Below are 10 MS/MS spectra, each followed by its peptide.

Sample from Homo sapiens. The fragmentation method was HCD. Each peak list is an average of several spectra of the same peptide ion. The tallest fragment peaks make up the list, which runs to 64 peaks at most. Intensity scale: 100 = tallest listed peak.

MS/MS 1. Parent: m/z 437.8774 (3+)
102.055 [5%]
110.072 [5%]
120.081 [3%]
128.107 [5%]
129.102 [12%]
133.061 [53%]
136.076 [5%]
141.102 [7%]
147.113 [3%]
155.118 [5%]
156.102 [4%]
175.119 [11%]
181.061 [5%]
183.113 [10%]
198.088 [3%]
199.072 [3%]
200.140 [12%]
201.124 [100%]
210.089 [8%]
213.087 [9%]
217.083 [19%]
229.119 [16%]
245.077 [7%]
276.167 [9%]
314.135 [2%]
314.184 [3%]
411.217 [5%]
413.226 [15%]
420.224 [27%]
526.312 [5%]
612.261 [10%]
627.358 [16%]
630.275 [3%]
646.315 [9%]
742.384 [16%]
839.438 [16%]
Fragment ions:
  102.06 immonium E
  110.07 immonium H
  175.12 y1
  199.07 internal DT-H2O
  201.12 a2
  213.09 internal PD
  217.08 internal DT
  229.12 b2
  245.08 internal DE
  276.17 y2
  314.14 internal PDT
  314.18 y5++
  411.22 y7-H2O++
  413.23 y3
  420.22 y7++
  526.31 y4
  627.36 y5
  742.38 y6
  839.44 y7
Rank 1: DLDEPDTLHTR
Probability correct: 99%
Modifications: none
Theoretical neutral mass: 1310.6103 Da
Intensity explained: 65%

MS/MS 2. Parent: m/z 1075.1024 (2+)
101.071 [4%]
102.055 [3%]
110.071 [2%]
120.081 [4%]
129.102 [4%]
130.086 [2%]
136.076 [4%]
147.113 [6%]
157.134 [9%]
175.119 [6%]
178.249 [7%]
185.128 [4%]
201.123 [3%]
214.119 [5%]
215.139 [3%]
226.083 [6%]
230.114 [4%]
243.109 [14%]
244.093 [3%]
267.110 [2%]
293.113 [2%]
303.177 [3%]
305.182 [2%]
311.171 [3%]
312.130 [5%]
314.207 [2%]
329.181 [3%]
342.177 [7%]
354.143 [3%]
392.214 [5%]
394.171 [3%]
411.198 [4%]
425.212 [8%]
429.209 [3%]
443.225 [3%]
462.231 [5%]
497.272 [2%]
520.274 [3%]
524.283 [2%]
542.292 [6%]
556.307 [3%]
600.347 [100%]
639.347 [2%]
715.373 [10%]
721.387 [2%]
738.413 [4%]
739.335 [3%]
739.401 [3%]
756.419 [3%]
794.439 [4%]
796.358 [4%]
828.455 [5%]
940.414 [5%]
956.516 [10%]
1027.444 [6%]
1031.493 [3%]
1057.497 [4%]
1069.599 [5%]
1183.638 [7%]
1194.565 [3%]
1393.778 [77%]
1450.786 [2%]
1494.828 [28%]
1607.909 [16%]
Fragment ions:
  101.07 immonium Q
  175.12 y1
  201.12 internal SL
  214.12 b2
  215.14 internal LT
  243.11 internal NQ
  303.18 y2
  311.17 internal QSL-H2O
  314.21 internal SLL
  329.18 internal QSL
  342.18 b3
  411.20 b4-H2O
  429.21 b4
  443.23 internal NQSL
  524.28 b5-H2O
  542.29 b5
  600.35 y5
  715.37 y6
  738.41 b7-H2O
  739.40 b7-NH3
  756.42 b7
  828.46 y7
  956.52 y8
  1069.60 y9
  1183.64 y10
  1393.78 y12
  1494.83 y13
  1607.91 y14
Rank 1: VNQSLLTPLNLQIDPSIQR
Probability correct: 99%
Modifications: none
Theoretical neutral mass: 2148.1903 Da
Intensity explained: 71%

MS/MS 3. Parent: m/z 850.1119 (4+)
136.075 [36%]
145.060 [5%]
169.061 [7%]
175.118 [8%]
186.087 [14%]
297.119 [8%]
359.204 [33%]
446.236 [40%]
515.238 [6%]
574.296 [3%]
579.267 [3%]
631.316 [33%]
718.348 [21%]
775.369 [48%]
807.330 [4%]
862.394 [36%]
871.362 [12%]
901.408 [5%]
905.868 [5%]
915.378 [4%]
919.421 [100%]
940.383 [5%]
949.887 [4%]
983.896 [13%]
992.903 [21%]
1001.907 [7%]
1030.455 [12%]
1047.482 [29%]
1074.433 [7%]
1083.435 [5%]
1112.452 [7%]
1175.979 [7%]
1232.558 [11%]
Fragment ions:
  136.08 immonium Y
  145.06 b2
  175.12 y1
  186.09 internal GQ
  359.20 y3
  446.24 y4
  515.24 y11-H2O++
  574.30 y5
  579.27 y12-H2O++
  631.32 y6
  718.35 y7
  775.37 y8
  807.33 b18++
  862.39 y9
  871.36 b19++
  901.41 y10-H2O
  905.87 b20-H2O++
  919.42 y10
  992.90 b22-H2O++
  1001.91 b22++
  1030.46 y11-NH3
  1047.48 y11
  1074.43 b23-H2O++
  1083.44 b23++
  1175.98 b25++
  1232.56 y13
Rank 1: GSSTGQSSSHGQHGSGSSQSSSYGQQGSGSGQSPSR
Probability correct: 90%
Modifications: none
Theoretical neutral mass: 3396.4183 Da
Intensity explained: 92%

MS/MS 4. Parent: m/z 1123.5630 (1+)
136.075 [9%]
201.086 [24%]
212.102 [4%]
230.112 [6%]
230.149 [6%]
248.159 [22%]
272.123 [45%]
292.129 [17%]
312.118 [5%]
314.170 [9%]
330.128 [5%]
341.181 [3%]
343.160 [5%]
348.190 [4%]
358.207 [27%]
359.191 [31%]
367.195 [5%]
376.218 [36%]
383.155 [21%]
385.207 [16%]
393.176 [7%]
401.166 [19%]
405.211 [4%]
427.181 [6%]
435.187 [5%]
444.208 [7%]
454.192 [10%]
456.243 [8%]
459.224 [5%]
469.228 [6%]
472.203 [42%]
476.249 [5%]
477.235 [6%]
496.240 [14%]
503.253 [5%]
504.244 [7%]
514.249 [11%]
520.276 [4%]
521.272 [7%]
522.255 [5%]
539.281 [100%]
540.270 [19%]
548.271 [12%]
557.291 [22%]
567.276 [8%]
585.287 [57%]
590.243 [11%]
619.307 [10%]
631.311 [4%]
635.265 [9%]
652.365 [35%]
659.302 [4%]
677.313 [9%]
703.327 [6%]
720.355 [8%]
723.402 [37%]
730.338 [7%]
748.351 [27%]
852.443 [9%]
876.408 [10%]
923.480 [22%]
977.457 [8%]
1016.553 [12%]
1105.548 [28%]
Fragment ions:
  136.08 immonium Y
  201.09 b2
  212.10 internal QT-H2O
  230.11 internal QT
  230.15 y2-H2O
  248.16 y2
  272.12 b3
  292.13 internal YQ
  312.12 internal EAE-H2O
  314.17 internal EAL
  330.13 internal EAE
  348.19 internal ALY
  358.21 y3-H2O
  376.22 y3
  385.21 internal AEAL
  393.18 internal YQT
  401.17 b4
  405.21 internal LYQ
  444.21 a5
  454.19 b5-H2O
  472.20 b5
  476.25 internal ALYQ
  477.24 internal EALY
  521.27 y4-H2O
  539.28 y4
  557.29 a6
  567.28 b6-H2O
  585.29 b6
  652.37 y5
  720.36 a7
  723.40 y6
  730.34 b7-H2O
  748.35 b7
  852.44 y7
  876.41 b8
  923.48 y8
  977.46 b9
  1105.55 parent-H2O
Rank 1: AEAEALYQTK
Probability correct: 99%
Modifications: none
Theoretical neutral mass: 1122.5557 Da
Intensity explained: 75%

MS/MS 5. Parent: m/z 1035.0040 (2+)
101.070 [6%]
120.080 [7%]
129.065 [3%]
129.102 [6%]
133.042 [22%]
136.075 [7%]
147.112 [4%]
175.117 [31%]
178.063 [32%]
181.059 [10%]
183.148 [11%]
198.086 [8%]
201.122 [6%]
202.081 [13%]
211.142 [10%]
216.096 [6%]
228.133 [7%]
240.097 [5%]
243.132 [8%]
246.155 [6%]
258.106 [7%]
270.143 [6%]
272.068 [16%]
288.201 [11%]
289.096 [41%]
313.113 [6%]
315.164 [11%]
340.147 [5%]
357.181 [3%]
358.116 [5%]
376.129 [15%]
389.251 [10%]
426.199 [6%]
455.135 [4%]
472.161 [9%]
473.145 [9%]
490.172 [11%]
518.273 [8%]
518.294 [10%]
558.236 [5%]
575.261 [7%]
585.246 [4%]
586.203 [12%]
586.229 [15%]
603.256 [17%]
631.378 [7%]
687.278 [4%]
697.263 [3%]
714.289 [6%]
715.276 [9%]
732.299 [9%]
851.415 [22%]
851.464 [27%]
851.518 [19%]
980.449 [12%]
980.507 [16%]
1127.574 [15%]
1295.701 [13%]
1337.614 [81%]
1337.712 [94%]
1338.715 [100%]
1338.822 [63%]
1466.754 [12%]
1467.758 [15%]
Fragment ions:
  101.07 immonium Q
  120.08 immonium F
  133.04 a1
  136.08 immonium Y
  175.12 y1
  183.15 internal PL-CO
  198.09 internal QS-H2O
  202.08 internal SN
  211.14 internal PL
  216.10 internal QS
  228.13 internal NL
  243.13 internal LE
  272.07 b2-NH3
  288.20 y2
  289.10 b2
  315.16 internal SNL
  357.18 internal NLE
  358.12 b3-H2O
  376.13 b3
  389.25 y3
  472.16 b4-H2O
  473.15 b4-NH3
  490.17 b4
  518.29 y4
  575.26 a5
  585.25 b5-H2O
  586.23 b5-NH3
  603.26 b5
  631.38 y5
  714.29 b6-H2O
  715.28 b6-NH3
  732.30 b6
  851.46 y7
  980.51 y8
  1127.57 y9
  1337.71 y11
  1338.72 y11 isotope
  1466.75 y12
  1467.76 y12 isotope
Rank 1: C[+57.0215]QSNLEPLFEGYIETLR
Probability correct: 99%
Modifications: carbamidomethylation on C1
Theoretical neutral mass: 2067.9935 Da
Intensity explained: 65%

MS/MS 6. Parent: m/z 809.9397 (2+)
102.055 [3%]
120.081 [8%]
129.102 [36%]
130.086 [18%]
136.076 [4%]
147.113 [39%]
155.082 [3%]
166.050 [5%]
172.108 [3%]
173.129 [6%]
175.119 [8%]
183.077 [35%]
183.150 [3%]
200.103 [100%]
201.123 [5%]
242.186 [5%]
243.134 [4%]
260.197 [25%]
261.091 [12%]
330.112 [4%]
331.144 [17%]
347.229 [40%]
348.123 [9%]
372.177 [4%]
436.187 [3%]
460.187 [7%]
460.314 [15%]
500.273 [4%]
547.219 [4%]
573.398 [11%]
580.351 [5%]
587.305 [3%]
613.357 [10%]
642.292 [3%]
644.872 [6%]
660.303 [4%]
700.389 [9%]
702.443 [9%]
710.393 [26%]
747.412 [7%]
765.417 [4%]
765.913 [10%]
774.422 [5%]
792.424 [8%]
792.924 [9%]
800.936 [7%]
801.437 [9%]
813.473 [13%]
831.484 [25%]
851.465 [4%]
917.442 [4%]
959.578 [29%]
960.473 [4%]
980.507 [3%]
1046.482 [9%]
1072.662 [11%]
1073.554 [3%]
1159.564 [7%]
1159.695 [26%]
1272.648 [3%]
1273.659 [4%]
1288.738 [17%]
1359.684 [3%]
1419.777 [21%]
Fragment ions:
  102.06 immonium E
  129.10 y1-H2O
  130.09 y1-NH3
  147.11 y1
  172.11 a2
  173.13 internal SL-CO
  183.08 b2-NH3
  200.10 b2
  201.12 internal SL
  242.19 y2-H2O
  243.13 internal EL
  260.20 y2
  261.09 internal ME
  330.11 internal MES-H2O
  331.14 b3
  347.23 y3
  348.12 internal MES
  372.18 internal EEL
  460.19 b4
  460.31 y4
  500.27 internal LKEE
  547.22 b5
  573.40 y5
  580.35 y10++
  642.29 b6-H2O
  644.87 y11++
  660.30 b6
  702.44 y6
  710.39 y12++
  765.42 y13-H2O++
  765.91 y13-NH3++
  774.42 y13++
  800.94 parent-H2O++
  801.44 parent-H2O++ isotope
  813.47 y7-H2O
  831.48 y7
  917.44 b8
  959.58 y8
  1046.48 b9
  1072.66 y9
  1159.56 b10
  1159.70 y10
  1272.65 b11
  1273.66 b11 isotope
  1288.74 y11
  1359.68 b12
  1419.78 y12
Rank 1: AQMESLKEELLSLK
Probability correct: 99%
Modifications: none
Theoretical neutral mass: 1617.8648 Da
Intensity explained: 88%

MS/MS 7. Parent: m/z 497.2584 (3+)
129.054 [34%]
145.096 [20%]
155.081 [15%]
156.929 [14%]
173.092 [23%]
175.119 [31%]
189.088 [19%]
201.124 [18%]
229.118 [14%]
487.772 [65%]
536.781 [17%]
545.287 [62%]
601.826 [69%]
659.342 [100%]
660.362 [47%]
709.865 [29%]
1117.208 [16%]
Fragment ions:
  145.10 a2
  155.08 b2-H2O
  173.09 b2
  175.12 y1
  189.09 internal ST
  201.12 internal TV
  229.12 internal DL
  487.77 y9++
  545.29 y10++
  601.83 y11++
  659.34 y12++
  660.36 y6
  709.87 y13++
Rank 1: ATDLDTGRPSTTVR
Probability correct: 99%
Modifications: none
Theoretical neutral mass: 1488.7532 Da
Intensity explained: 86%

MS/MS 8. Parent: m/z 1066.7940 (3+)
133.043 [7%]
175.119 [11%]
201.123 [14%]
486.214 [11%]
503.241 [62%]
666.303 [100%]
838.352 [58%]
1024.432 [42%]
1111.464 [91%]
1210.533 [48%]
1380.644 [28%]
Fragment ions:
  133.04 immonium C(cam)
  175.12 y1
  201.12 internal SL
  486.21 y4-NH3
  503.24 y4
  666.30 y5
  838.35 y7
  1024.43 y8
  1111.46 y9
  1210.53 y10
  1380.64 y12
Rank 1: DSC[+57.0215]QGDSGGPVVC[+57.0215]NGSLQGLVSWGDYPC[+57.0215]AR
Probability correct: 90%
Modifications: carbamidomethylation on C3, carbamidomethylation on C13 and carbamidomethylation on C28
Theoretical neutral mass: 3197.3601 Da
Intensity explained: 100%

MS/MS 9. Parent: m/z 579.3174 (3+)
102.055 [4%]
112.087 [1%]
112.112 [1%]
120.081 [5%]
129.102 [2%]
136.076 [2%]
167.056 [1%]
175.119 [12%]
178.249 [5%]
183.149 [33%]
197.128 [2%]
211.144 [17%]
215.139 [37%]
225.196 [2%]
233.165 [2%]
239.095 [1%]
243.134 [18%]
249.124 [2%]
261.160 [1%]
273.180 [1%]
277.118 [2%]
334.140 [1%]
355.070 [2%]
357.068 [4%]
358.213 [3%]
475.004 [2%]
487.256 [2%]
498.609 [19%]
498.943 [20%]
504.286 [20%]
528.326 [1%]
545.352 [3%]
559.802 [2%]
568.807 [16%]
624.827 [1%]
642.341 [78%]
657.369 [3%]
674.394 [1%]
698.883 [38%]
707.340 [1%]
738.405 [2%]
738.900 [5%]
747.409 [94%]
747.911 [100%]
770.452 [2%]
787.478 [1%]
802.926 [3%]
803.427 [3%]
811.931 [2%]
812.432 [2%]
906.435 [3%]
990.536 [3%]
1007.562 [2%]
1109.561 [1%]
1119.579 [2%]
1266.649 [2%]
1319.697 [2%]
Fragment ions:
  102.06 immonium E
  112.09 immonium R-NH3
  120.08 immonium F
  136.08 immonium Y
  175.12 y1
  183.15 internal PL-CO
  211.14 internal PL
  215.14 a2
  233.17 internal LF-CO
  243.13 b2
  249.12 internal FE-CO
  261.16 internal LF
  273.18 y4++
  277.12 internal FE
  334.14 internal FEG
  358.21 internal PLF
  487.26 internal EPLF
  498.61 y12+++
  498.94 y12+++ isotope
  504.29 y8++
  528.33 y4-NH3
  545.35 y4
  559.80 y9-H2O++
  568.81 y9++
  642.34 y10++
  657.37 y5-NH3
  674.39 y5
  698.88 y11++
  707.34 internal PLFEGY
  738.41 y12-H2O++
  738.90 y12-NH3++
  747.41 y12++
  747.91 y12++ isotope
  770.45 y6-NH3
  787.48 y6
  802.93 y13-H2O++
  803.43 y13-H2O++ isotope
  811.93 y13++
  812.43 y13++ isotope
  990.54 y8-NH3
  1007.56 y8
  1119.58 y9-NH3
  1266.65 y10-NH3
Rank 1: LEPLFEGYIETLRR
Probability correct: 99%
Modifications: none
Theoretical neutral mass: 1734.9305 Da
Intensity explained: 95%

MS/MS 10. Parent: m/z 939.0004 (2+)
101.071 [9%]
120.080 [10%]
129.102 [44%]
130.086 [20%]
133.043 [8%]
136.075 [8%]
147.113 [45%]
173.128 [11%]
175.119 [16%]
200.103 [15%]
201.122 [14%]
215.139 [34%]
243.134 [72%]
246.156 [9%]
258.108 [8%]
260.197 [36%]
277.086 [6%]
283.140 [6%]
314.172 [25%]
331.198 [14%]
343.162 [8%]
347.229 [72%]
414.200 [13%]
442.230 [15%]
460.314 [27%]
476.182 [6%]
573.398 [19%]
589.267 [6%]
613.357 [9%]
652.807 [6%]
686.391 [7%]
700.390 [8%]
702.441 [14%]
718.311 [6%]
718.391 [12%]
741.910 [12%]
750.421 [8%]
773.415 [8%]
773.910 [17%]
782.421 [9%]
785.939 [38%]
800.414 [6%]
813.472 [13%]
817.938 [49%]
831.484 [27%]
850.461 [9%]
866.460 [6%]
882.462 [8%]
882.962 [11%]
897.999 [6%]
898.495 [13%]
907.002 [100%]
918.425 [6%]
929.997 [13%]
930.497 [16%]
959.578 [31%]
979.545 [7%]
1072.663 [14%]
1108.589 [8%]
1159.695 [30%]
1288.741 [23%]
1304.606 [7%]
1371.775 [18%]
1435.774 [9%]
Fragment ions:
  101.07 immonium Q
  129.10 y1-H2O
  130.09 y1-NH3
  147.11 y1
  173.13 internal SL-CO
  200.10 internal AQ
  201.12 internal SL
  215.14 a2
  243.13 b2
  260.20 y2
  277.09 internal M[+15.9949]E
  314.17 b3
  347.23 y3
  442.23 b4
  460.31 y4
  476.18 internal EAQM[+15.9949]
  573.40 y5
  589.27 b5
  652.81 b11++
  686.39 y12-CH4SO++
  702.44 y6
  718.31 b6
  718.39 y12++
  750.42 y13-CH4SO++
  773.42 y13-H2O++
  773.91 y13-NH3++
  782.42 y13++
  785.94 y14-CH4SO++
  813.47 y7-H2O
  817.94 y14++
  831.48 y7
  850.46 y15-CH4SO++
  882.46 y15++
  882.96 y15++ isotope
  907.00 parent-CH4SO++
  918.43 b8
  930.00 parent-H2O++
  930.50 parent-NH3++
  959.58 y8
  1072.66 y9
  1159.70 y10
  1288.74 y11
  1304.61 b11
  1371.78 y12-CH4SO
  1435.77 y12
Rank 1: LEAQM[+15.9949]ESLKEELLSLK
Probability correct: 99%
Modifications: oxidation on M5
Theoretical neutral mass: 1875.9863 Da
Intensity explained: 85%